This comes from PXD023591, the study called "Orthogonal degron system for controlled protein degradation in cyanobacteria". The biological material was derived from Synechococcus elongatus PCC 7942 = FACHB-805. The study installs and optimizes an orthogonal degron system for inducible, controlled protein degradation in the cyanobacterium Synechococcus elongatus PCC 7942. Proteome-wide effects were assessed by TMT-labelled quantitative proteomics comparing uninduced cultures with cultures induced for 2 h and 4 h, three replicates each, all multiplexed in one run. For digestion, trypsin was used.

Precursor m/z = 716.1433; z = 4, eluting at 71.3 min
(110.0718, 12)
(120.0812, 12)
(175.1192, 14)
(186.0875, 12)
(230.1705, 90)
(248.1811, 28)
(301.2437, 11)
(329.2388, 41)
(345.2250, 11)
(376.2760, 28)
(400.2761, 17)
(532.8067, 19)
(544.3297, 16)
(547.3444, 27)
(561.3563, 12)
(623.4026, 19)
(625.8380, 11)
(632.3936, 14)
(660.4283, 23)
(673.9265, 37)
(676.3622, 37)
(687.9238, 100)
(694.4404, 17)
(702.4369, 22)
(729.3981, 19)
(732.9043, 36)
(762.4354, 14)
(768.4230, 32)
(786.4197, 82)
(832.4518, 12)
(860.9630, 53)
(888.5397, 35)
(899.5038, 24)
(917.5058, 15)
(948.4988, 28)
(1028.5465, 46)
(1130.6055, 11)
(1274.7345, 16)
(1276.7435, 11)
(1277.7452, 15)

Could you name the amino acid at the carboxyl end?
K (lysine).

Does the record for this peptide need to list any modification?
Yes. To be listed: a TMT 6/10/11-plex tag on the N-terminus and a TMT 6/10/11-plex tag on K23.

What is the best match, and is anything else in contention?
[TMT6plex]-VPSTDGLELGQALTADRFEAGQK[TMT6plex]
Reliability: high

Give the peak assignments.
230.1705 → tag ion
786.4197 → b6+
860.9630 → y14++
1028.5465 → b8+
329.2388 → b1+
676.3622 → y10++
732.9043 → y11++
768.4230 → y12++
376.2760 → y1+
899.5038 → b7+
532.8067 → y7++
729.3981 → b5+
544.3297 → y3-NH3+
917.5058 → y15++
632.3936 → y4+
832.4518 → y13++
186.0875 → int. GQ
561.3563 → y3+
120.0812 → Imm-F
625.8380 → y9++
301.2437 → a1+

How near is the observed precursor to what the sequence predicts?
Referenced to the computed m/z of 716.1407, the error is +3.7 ppm.

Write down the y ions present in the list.
y1, y3, y4, y7, y9, y10, y11, y12, y13, y14 and y15.

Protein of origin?
Large ribosomal subunit protein uL3 (rplC, Q31L07), residues 85 to 107.